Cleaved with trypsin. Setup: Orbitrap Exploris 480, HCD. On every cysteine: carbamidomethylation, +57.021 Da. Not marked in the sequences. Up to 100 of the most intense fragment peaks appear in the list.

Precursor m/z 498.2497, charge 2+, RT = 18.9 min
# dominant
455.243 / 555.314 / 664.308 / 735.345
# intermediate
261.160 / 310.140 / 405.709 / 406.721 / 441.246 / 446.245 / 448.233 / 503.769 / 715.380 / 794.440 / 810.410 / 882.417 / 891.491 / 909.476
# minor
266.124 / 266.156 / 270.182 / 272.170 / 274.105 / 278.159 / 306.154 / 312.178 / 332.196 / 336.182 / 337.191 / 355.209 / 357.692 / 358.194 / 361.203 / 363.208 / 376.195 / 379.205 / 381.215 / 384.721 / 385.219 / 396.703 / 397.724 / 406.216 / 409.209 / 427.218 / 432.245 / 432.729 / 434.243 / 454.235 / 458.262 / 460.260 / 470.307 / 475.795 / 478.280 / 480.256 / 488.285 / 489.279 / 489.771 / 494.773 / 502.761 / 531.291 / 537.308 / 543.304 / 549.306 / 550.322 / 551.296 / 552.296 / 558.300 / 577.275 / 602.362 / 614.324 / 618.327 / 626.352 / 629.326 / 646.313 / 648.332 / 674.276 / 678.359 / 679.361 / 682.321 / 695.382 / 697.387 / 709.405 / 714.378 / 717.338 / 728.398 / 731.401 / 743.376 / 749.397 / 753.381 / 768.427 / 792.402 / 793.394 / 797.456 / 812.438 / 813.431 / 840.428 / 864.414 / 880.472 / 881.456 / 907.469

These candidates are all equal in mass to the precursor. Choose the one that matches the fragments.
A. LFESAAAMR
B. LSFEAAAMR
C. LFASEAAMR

C = LFASEAAMR.

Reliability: probable
Ions assigned:
y4+: 448.233
y5+: 577.275
y6+: 664.308
y7+: 735.345
y8+: 882.417
b2+: 261.160
b3+: 332.196
y7-H2O+: 717.338
Probably co-isolated: HQLVAEPPEELAR (3+, m/z 496.93): b2+ 266.124, b4+ 478.280, y4+ 488.285, b6+ 678.359, y6+ 714.378